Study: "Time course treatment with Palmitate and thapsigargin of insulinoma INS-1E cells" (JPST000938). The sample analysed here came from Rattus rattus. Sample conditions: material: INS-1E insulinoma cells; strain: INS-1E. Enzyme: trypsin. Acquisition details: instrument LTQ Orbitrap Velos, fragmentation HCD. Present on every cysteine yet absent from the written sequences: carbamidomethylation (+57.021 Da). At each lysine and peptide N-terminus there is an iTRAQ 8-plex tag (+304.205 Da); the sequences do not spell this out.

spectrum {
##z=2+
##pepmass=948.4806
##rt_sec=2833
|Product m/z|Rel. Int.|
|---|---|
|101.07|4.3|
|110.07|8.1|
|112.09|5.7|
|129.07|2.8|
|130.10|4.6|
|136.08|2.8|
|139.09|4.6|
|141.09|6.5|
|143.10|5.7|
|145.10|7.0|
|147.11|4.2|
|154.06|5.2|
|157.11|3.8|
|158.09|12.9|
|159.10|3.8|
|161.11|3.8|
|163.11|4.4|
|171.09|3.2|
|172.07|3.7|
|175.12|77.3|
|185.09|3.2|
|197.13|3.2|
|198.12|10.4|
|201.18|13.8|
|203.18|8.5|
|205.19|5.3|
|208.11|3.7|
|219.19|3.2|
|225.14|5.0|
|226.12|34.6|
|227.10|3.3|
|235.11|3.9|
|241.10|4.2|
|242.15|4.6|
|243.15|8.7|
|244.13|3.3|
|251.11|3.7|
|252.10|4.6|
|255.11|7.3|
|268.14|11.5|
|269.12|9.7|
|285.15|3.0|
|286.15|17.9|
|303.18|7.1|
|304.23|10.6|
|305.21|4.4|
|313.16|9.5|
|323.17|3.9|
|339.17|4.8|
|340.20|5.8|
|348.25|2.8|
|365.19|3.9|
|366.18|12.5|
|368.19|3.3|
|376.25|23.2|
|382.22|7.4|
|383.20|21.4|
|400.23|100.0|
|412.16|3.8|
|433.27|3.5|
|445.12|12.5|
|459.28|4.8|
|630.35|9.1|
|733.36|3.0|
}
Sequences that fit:
1. AM(+15.99)GNLQIDFADPQR (0.90)
Calculated mass: 1894.9514 Da
Error: -2.5 ppm
Cleavages seen: 5 of 13
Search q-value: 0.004
Source protein: Guanine nucleotide-binding protein G(i) subunit alpha-2 (Gnai2, P04897)
Protein positions: 87-100
Measured neutral mass: 1894.947 Da
Order not fixed by the main ion series: M2-D8, F9-D11
Fragment annotation:
y3	400.23
y1	175.12
int(PQ)	226.12
b1	376.25
y3-NH3	383.20
y2-NH3	286.15
y1-NH3	158.09
int(PQ-CO)	198.12
b4-CH4SO	630.35
y3-H2O	382.22
y2	303.18
R-NH3 immonium	112.09
b2-CH4SO	459.28
int(LQ)	242.15
intact tag	305.21
Q immonium	101.07
y1-H2O	157.11
int(GN)	172.07
int(GNL)	285.15
y6	733.36
a1	348.25